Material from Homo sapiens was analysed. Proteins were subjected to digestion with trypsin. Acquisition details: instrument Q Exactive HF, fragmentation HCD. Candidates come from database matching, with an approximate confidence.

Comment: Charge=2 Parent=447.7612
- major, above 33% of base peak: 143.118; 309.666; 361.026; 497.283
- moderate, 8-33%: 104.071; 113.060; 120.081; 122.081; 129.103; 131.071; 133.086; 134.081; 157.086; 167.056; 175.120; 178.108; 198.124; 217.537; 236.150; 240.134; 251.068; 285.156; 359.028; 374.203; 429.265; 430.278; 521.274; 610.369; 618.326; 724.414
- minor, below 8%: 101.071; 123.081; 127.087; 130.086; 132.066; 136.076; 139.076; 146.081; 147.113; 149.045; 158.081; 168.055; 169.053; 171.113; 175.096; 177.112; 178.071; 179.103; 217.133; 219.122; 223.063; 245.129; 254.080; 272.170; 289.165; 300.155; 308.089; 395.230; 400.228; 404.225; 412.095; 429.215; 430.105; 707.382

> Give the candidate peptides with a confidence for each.
1. [Carbamidomethyl]-INIPPQR: 85%

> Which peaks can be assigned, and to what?
imm(Q) (101.071); a1 (143.118); b1 (171.113); y1 (175.120); b2 (285.156); y3 (400.228); y4 (497.283); y5 (610.369); y6-17 (707.382); y6 (724.414)

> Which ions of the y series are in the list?
y1, y3, y4, y5 and y6.

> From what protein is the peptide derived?
Ras GTPase-activating protein-binding protein 1 (G3BP1, Q13283), residues 308 to 314.

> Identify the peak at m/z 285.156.
mz=285.156; ion=b2; description=the first 2 residues (IN), charge 1+

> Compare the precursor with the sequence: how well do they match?
The calculated m/z is 447.7614, so the error is -0.5 ppm.